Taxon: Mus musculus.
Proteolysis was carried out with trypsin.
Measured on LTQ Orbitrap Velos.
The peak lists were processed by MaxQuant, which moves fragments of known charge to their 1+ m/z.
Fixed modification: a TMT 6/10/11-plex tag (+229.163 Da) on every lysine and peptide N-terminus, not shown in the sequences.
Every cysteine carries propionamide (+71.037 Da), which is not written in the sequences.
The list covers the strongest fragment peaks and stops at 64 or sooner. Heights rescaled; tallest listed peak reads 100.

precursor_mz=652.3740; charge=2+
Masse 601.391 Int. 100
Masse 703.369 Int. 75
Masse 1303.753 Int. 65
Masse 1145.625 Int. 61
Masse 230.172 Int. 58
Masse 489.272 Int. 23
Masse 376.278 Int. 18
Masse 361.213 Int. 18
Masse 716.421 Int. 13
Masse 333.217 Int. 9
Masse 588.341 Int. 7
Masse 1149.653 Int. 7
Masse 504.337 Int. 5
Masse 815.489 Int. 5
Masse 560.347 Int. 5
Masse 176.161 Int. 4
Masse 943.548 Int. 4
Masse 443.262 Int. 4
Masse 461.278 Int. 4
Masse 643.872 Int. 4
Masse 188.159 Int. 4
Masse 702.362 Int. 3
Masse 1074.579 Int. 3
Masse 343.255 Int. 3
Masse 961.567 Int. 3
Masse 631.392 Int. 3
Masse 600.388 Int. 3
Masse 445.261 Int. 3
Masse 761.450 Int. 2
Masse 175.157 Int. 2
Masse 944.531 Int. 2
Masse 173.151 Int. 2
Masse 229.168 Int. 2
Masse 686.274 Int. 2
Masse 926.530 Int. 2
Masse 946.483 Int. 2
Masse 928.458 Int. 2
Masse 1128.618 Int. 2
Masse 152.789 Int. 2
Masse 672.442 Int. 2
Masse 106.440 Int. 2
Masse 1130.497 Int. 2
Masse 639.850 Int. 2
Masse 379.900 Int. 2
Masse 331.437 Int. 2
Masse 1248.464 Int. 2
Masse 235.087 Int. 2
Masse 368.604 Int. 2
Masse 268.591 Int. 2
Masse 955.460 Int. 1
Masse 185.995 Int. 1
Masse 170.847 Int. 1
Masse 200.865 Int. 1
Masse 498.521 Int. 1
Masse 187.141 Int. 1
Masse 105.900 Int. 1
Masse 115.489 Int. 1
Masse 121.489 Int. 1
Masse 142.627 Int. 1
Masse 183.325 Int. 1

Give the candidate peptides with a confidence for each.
{"MQVDPQK": "almost certain"}

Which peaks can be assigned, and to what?
- y1, 376.278
- y2, 504.337
- y3, 601.391
- y4, 716.421
- y5, 815.489
- y6, 943.548
- b1, 361.213
- b2, 489.272
- b3, 588.341
- b4, 703.369
- a1, 333.217
- a2, 461.278
- a3, 560.347
- p-NH3++, 643.872
- p, 1303.753
- cleaved tag, 230.172

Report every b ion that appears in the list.
b1, b2, b3 and b4.